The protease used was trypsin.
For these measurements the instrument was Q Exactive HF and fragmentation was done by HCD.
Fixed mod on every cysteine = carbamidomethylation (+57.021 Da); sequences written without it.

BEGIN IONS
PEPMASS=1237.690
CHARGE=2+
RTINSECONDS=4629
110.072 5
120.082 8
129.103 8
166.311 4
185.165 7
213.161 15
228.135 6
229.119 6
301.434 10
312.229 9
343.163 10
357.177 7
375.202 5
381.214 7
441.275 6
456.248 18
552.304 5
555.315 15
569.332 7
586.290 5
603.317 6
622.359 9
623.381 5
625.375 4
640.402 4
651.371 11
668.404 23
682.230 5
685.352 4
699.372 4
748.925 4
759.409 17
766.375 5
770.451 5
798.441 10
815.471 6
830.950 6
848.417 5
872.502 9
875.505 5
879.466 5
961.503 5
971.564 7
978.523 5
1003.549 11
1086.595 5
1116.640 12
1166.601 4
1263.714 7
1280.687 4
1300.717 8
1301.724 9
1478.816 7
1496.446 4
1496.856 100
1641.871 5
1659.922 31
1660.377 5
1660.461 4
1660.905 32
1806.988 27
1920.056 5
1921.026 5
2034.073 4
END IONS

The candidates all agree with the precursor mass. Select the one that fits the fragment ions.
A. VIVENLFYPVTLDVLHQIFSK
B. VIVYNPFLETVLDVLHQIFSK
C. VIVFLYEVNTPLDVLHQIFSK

A, that is, VIVENLFYPVTLDVLHQIFSK. Number of matched b and y ions: 20 for A, 8 for B and 8 for C.

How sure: 99%
Fragment annotation:
ion	m/z
H immonium	110.072
F immonium	120.082
y(1)-H2O	129.103
a(2)	185.165
b(2)	213.161
internal NL	228.135
internal VE	229.119
b(3)	312.229
internal VEN	343.163
internal ENL	357.177
internal NLF	375.202
y(3)	381.214
b(4)	441.275
internal IVEN	456.248
b(5)	555.315
y(5)	622.359
a(6)	640.402
b(6)-NH3	651.371
b(6)	668.404
y(13)++	748.925
y(6)	759.409
b(7)-NH3	798.441
b(7)	815.471
y(7)	872.502
b(8)-NH3	961.503
y(8)	971.564
b(8)	978.523
y(9)	1086.595
y(11)	1300.717
y(11) 13C	1301.724
y(13)-H2O	1478.816
y(13)	1496.856
y(14)-H2O	1641.871
y(14)	1659.922
y(15)	1806.988
y(16)	1920.056
y(17)	2034.073